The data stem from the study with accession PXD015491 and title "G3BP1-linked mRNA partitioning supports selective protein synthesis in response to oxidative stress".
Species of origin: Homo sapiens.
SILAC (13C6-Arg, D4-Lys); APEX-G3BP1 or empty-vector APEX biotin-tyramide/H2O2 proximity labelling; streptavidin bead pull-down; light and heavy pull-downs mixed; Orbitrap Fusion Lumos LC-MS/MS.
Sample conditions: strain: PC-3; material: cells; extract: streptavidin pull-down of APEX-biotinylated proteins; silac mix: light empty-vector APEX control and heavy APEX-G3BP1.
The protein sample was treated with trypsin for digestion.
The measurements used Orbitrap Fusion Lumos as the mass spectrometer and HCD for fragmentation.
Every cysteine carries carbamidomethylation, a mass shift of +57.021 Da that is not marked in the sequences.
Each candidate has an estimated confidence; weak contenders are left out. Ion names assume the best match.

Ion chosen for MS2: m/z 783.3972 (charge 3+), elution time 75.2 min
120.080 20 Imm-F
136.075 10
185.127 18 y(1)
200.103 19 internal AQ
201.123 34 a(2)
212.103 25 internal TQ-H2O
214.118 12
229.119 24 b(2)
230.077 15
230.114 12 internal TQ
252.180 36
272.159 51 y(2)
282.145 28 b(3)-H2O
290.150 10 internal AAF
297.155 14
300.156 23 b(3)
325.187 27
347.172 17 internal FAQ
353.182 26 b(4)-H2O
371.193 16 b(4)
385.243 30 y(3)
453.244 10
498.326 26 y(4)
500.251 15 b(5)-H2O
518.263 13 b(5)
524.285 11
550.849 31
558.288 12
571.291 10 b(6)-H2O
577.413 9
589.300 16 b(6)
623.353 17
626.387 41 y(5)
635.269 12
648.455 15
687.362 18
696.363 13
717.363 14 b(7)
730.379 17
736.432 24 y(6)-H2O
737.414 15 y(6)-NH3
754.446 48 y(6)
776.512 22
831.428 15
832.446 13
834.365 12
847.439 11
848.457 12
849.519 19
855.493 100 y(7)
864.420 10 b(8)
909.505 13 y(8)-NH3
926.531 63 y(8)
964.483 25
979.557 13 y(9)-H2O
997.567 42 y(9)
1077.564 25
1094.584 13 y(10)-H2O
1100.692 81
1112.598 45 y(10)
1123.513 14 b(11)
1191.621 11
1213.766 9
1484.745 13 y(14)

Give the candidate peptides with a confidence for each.
EVAAFAQFGSDLDAATQQLLSR[Label:13C(6)15N(4)] (confidence 99%)